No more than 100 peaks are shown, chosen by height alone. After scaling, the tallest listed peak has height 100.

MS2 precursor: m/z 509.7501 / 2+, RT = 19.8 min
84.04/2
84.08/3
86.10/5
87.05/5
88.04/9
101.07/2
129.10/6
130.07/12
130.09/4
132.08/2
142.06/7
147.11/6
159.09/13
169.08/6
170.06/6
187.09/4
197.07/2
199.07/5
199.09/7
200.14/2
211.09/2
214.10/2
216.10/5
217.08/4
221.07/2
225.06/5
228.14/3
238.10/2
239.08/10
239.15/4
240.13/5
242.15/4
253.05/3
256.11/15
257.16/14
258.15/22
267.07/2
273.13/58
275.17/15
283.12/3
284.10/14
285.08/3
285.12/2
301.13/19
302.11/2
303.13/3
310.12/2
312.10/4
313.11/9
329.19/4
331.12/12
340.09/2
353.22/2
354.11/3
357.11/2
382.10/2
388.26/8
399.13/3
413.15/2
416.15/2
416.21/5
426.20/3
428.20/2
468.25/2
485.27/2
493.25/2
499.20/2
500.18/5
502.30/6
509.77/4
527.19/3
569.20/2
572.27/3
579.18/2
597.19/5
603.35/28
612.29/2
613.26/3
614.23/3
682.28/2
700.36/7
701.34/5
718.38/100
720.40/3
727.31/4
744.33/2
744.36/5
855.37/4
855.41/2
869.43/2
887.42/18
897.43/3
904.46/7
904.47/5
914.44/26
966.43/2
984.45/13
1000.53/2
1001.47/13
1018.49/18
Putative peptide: NWDTNIQK - 99%
Explained intensity: 66% | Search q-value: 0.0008
Fragment ions: 84.04 -> immonium Q-17, 84.08 -> immonium K-17, 86.10 -> immonium L/I, 87.05 -> a1, 88.04 -> immonium D, 101.07 -> immonium Q, 129.10 -> y1-18, 130.09 -> y1-17, 147.11 -> y1, 159.09 -> immonium W, 199.07 -> int(DT-18), 216.10 -> int(TN), 217.08 -> int(DT), 242.15 -> int(IQ), 257.16 -> y2-18, 258.15 -> y2-17, 273.13 -> a2, 275.17 -> y2, 283.12 -> b2-18, 284.10 -> b2-17, 301.13 -> b2, 302.11 -> int(WD), 313.11 -> int(DTN-18), 329.19 -> int(TNI), 331.12 -> int(DTN), 388.26 -> y3, 399.13 -> b3-17, 416.15 -> b3, 485.27 -> y4-17, 499.20 -> b4-18, 500.18 -> b4-17, 502.30 -> y4, 603.35 -> y5, 614.23 -> b5-17, 700.36 -> y6-18, 701.34 -> y6-17, 718.38 -> y6, 727.31 -> b6-17, 744.33 -> b6, 855.37 -> b7-17, 887.42 -> y7-17, 904.46 -> y7, 1018.49 -> prec

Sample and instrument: Origin (species): Schistosoma haematobium. Sample details: run type: fraction series; strain: Egyptian strain; extract: OFFGEL fraction, trypsin digest; fraction: 8. Proteolytic enzyme: trypsin. Instrument: TripleTOF 5600.